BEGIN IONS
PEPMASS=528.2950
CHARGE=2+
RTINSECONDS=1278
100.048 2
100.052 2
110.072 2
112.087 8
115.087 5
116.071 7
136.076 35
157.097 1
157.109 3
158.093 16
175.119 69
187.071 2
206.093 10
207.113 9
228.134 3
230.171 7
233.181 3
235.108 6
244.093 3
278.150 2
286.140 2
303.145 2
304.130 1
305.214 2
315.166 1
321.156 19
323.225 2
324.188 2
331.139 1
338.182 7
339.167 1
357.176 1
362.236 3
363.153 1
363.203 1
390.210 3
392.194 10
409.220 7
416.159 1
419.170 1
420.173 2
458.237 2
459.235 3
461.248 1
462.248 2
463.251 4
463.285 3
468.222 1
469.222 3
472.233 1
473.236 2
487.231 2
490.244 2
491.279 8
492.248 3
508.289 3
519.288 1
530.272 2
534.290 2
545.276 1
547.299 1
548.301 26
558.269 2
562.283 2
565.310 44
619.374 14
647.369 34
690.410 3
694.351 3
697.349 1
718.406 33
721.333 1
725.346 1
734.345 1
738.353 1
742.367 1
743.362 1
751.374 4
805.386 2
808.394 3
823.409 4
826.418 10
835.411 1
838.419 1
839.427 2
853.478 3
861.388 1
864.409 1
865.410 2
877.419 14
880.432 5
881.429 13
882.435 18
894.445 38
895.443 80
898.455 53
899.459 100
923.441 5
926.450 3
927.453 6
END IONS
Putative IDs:
  [TMTpro]-GEGVAYR	firm, 99%
Modified residues: a TMTpro tag on the N-terminus
Elemental formula: C40[13C]7H75N11[15N]2O14
Precursor mass error: +2.1 ppm
Matched intensity: 42%
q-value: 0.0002
Observed mass: 1054.575 Da
Peak identities: 175.12 = y_1, 565.31 = y_5, 136.08 = immonium Y, 647.37 = b_4, 718.41 = b_5, 548.30 = b_3, 321.16 = y_2-NH3, 158.09 = y_1-NH3, 619.37 = a_4, 392.19 = y_3-NH3, 112.09 = immonium R-NH3, 491.28 = b_2, 338.18 = y_2, 409.22 = y_3, 694.35 = y_6, 362.24 = b_1, 228.13 = GVA internal, 463.29 = a_2, 508.29 = y_4, 690.41 = a_5, 157.11 = y_1-H2O, 305.21 = whole tag, 286.14 = EGV internal, 339.17 = y_6-NH3^2, 357.18 = EGVA internal, 519.29 = prec-H2O^2

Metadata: Sample conditions: organism: Homo sapiens; influenza A virus; strain: A549; material: cells; fraction: F14. The proteins underwent trypsin digestion. Fragmentation by HCD.